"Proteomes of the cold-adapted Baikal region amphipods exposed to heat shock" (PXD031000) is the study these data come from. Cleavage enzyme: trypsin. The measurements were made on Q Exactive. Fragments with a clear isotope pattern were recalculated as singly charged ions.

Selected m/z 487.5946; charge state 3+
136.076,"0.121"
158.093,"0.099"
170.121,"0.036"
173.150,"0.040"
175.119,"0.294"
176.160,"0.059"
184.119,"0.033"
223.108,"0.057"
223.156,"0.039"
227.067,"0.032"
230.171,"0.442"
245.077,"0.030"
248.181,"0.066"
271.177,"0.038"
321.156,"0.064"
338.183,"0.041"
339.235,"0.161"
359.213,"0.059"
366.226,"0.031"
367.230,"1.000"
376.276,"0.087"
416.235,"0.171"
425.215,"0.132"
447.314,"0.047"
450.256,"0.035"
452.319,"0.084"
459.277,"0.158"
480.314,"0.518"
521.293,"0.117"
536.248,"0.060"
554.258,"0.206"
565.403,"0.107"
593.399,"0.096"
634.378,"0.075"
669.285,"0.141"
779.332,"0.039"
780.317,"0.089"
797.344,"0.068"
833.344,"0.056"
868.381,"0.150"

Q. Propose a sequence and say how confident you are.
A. [+229.1629]-HIIAQDESYR
Assignment confidence: 99%

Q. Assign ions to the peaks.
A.
136.076  immonium Y
158.093  y1-NH3
175.119  y1
184.119  b1²⁺
227.067  int(DE-H2O)
230.171  cleaved tag
245.077  int(DE)
321.156  y2-NH3
338.183  y2
339.235  a1
367.230  b1
425.215  y3
452.319  a2
480.314  b2
536.248  y4-H2O
554.258  y4
565.403  a3
593.399  b3
669.285  y5
779.332  y6-H2O
780.317  y6-NH3
797.344  y6
868.381  y7